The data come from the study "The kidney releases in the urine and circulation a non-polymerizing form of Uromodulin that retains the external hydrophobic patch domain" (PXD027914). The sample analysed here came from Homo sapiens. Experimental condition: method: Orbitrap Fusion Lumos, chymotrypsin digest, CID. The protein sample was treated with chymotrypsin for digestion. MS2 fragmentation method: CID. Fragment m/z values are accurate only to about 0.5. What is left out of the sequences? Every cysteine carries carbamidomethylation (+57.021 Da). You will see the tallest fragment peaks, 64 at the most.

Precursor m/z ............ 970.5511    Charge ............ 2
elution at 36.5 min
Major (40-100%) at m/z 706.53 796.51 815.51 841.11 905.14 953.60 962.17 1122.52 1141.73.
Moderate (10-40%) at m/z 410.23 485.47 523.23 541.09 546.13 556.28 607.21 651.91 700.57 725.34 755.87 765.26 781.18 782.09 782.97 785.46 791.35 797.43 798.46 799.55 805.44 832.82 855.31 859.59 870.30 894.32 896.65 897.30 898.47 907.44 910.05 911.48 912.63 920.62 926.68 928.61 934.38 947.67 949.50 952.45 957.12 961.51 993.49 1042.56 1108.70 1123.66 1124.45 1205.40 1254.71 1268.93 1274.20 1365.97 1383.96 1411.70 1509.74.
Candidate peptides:
1. NSNNQKIVNLKEKVAQL, probability 99%
Mods: none
Theoretical neutral mass: 1939.0851 Da
Mass error: +1.3 ppm
Organism: Homo sapiens
Precursor neutral mass: 1939.088 Da
Order taken from the database: N1-S2, N3-K6, K11-A15
Assigned peaks: b5-NH3+ at 541.09; y13++ or b13++ at 755.87; b7+ at 799.55; y7+ at 815.51; b15++ at 841.11; y15++ at 870.30; b8+ at 898.47; b16++ at 905.14; y8-NH3+ at 911.48; y8+ at 928.61; precursor-H2O++ at 961.51; y9+ at 1042.56; b10-NH3+ at 1108.70; y10+ at 1141.73; y11+ at 1254.71